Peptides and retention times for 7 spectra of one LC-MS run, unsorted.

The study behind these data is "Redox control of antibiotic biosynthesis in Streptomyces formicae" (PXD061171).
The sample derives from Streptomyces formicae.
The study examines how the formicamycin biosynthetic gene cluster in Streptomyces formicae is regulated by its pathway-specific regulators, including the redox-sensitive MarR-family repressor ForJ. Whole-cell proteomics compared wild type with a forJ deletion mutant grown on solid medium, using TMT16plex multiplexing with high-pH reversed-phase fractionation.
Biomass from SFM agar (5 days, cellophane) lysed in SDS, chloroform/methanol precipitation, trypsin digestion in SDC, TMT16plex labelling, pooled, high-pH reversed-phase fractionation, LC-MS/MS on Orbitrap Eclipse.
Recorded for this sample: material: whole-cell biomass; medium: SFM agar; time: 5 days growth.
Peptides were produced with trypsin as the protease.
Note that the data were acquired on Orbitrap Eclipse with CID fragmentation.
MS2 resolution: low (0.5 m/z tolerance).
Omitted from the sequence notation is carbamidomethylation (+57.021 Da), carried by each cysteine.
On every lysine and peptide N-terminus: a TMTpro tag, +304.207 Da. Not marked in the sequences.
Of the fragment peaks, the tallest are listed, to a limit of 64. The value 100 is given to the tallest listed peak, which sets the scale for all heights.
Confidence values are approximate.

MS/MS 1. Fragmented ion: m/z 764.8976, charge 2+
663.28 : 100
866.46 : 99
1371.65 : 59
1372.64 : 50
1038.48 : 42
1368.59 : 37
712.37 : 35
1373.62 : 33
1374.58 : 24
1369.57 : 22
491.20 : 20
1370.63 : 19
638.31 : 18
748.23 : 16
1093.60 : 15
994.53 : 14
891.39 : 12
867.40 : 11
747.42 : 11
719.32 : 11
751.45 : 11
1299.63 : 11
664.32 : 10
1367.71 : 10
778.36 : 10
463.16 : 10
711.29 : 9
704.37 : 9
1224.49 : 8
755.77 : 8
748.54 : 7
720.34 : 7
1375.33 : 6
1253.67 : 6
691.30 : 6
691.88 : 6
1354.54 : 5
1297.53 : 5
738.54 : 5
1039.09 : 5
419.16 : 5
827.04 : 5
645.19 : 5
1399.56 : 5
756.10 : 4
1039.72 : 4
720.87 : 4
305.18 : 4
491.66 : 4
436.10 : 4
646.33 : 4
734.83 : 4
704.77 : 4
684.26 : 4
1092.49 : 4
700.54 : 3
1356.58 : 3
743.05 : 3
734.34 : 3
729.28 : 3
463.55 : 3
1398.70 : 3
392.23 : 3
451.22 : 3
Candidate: WFLDQVCTR
How sure: 0.99
Ion assignments:
ion	m/z
y3-NH3	419.16
y3	436.10
a1	463.16
b1	491.20
b2	638.31
y5	663.28
y5 isotope	664.32
b3	751.45
y6	778.36
b4	866.46
b4 isotope	867.40
y7	891.39
b5	994.53
y8	1038.48
b6	1093.60
b7	1253.67
b8	1354.54
Eluted at 83.8 min

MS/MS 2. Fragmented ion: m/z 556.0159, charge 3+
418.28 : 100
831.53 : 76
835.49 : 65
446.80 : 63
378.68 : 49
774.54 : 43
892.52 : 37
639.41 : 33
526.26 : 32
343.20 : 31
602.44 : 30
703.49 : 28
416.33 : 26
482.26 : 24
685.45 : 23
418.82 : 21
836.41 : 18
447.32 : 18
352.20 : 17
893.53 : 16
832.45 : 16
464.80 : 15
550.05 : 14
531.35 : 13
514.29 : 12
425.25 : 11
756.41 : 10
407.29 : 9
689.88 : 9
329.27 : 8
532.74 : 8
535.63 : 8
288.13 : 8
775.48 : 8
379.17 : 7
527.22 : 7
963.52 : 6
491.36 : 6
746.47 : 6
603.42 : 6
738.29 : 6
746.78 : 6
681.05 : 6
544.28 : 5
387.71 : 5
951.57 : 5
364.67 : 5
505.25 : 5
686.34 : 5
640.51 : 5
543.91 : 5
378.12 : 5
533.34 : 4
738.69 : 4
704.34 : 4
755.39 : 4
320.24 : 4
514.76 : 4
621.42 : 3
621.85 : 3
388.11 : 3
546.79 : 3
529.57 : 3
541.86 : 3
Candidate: LLATAGPVLTHLR
How sure: 0.99
Ion assignments:
ion	m/z
y2	288.13
y5^2	320.24
b4^2	352.20
y3-H2O or b6-H2O^2	407.29
b6^2	416.33
b1 or y7^2	418.28
y3	425.25
y8^2	446.80
b7^2	464.80
y9^2	482.26
b8^2	514.29
y4	526.26
y4 isotope	527.22
b2	531.35
y10^2	532.74
precursor-H2O^3	550.05
b3	602.44
b3 isotope	603.42
y5	639.41
y5 isotope	640.51
b4-H2O	685.45
b4-H2O isotope	686.34
b11^2	689.88
b4	703.49
b4 isotope	704.34
b5-H2O	756.41
b5	774.54
b5 isotope	775.48
b6	831.53
b6 isotope	832.45
y7	835.49
y7 isotope	836.41
y8	892.52
y8 isotope	893.53
y9	963.52
Eluted at 81.7 min

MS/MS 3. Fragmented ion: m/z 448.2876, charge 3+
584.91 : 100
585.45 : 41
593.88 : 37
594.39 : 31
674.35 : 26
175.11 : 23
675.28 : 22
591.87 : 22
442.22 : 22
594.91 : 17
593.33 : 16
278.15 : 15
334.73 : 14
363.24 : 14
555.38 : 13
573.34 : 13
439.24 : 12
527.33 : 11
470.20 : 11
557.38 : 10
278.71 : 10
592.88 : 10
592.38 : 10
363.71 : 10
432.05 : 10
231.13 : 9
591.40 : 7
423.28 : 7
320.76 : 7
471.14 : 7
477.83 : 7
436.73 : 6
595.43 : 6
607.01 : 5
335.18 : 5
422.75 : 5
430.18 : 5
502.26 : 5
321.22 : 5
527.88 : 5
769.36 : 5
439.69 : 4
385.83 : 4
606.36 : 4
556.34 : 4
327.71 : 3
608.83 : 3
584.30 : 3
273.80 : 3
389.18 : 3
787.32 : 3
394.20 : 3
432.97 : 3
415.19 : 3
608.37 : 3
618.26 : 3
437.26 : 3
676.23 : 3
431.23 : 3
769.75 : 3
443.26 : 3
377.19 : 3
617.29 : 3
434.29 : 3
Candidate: RLPVALVDR
How sure: 0.99
Ion assignments:
ion	m/z
y1	175.11
b1^2	231.13
y3	389.18
b6^2	477.83
y4	502.26
b7^2	527.33
b2-NH3	557.38
y5	573.34
b8^2	584.91
y7	769.36
Eluted at 65.2 min

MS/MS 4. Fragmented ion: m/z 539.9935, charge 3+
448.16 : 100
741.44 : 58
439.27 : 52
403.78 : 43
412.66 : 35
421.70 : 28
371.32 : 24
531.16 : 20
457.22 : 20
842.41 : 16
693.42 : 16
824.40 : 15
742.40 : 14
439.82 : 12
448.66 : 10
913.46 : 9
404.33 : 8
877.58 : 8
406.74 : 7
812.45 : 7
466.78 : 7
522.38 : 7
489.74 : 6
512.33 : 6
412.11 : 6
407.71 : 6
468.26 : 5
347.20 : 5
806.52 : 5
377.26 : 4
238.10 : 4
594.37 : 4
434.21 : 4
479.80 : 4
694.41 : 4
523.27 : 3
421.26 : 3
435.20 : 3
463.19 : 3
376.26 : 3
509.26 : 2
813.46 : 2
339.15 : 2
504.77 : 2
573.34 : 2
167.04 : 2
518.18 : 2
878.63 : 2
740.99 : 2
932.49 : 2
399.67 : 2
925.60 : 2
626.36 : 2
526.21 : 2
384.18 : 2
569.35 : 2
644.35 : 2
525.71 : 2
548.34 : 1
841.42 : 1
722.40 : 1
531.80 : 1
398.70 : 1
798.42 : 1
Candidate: AFAVIAPALDAVR
How sure: 0.99
Ion assignments:
ion	m/z
y7^2	371.32
b1	376.26
b5^2	403.78
y8^2	406.74
b6^2	439.27
y9^2	463.19
y5	573.34
b3	594.37
y6	644.35
b4	693.42
b4 isotope	694.41
y7	741.44
y7 isotope	742.40
b5	806.52
y8	812.45
y8 isotope	813.46
b6	877.58
b6 isotope	878.63
y9	925.60
Eluted at 94.4 min

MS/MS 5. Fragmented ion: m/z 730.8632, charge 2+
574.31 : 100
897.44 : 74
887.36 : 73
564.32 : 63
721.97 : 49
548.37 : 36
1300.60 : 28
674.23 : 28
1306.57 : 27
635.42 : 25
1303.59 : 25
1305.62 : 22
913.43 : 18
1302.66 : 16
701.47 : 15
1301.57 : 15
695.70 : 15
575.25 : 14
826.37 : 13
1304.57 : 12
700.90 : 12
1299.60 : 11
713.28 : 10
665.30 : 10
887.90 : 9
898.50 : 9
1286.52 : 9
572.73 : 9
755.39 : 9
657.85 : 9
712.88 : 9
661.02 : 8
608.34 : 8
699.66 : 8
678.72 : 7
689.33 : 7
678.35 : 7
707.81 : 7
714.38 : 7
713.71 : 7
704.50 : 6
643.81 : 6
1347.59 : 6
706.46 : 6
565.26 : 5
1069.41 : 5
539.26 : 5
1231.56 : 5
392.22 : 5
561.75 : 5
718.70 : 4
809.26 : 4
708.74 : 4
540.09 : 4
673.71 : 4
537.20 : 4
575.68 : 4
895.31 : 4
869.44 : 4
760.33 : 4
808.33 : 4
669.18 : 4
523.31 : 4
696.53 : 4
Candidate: SGDHADWAAAR
How sure: 0.99
Ion assignments:
ion	m/z
b1	392.22
b3	564.32
b3 isotope	565.26
b8^2	572.73
y5	574.31
y5 isotope	575.25
y6	689.33
b4	701.47
precursor-H2O^2	721.97
y7	760.33
b6-H2O	869.44
b6	887.36
y8	897.44
y8 isotope	898.50
y10	1069.41
b10	1286.52
Eluted at 39.3 min

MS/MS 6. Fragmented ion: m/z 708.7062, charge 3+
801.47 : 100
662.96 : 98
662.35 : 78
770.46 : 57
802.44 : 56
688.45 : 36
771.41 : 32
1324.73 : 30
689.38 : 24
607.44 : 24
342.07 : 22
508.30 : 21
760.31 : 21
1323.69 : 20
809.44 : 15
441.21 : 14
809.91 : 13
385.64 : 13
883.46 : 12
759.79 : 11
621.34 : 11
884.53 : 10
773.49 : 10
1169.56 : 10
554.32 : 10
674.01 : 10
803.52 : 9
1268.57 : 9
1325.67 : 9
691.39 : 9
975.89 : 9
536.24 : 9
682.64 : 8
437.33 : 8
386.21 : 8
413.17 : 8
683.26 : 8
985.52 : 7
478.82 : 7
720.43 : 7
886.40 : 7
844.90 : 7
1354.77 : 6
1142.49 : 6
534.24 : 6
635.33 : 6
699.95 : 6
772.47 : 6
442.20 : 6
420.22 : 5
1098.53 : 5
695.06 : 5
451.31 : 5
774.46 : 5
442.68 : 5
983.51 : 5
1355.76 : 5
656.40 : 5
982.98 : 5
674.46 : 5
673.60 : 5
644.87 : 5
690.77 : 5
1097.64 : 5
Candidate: DGGPGIPEDVLPHVFDR
How sure: 0.99
Ion assignments:
ion	m/z
y6^2	385.64
y3	437.33
b3	534.24
y4	536.24
b10^2	621.34
y5-NH3	656.40
y11^2	662.35
b5	688.45
y6	770.46
y6 isotope	771.41
a6	773.49
b6	801.47
b6 isotope	802.44
y7	883.46
b16^2	975.89
y9	1097.64
b9	1142.49
y11	1323.69
b11	1354.77
b11 isotope	1355.76
Eluted at 84.5 min

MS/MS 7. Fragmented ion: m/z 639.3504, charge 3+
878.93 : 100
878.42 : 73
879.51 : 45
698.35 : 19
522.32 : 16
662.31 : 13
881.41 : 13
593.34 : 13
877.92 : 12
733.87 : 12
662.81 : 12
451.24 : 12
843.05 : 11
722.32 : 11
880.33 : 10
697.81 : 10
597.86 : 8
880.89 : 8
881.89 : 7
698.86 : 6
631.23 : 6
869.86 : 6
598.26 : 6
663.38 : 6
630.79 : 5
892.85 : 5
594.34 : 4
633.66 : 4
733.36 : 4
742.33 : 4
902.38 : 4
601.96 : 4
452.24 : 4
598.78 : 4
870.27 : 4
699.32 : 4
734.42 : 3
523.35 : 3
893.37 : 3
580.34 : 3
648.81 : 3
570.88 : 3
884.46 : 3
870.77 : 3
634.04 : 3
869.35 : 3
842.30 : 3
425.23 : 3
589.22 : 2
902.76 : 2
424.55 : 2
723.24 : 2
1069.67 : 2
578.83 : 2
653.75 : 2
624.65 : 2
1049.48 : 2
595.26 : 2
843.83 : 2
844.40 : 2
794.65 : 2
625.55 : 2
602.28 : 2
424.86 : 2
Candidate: EREEAFQEAAK
How sure: 0.99
Ion assignments:
ion	m/z
y1	451.24
y1 isotope	452.24
y2	522.32
y2 isotope	523.35
y3	593.34
y3 isotope	594.34
b7^2	597.86
b8^2	662.31
b9^2	697.81
y4	722.32
y4 isotope	723.24
Eluted at 47.7 min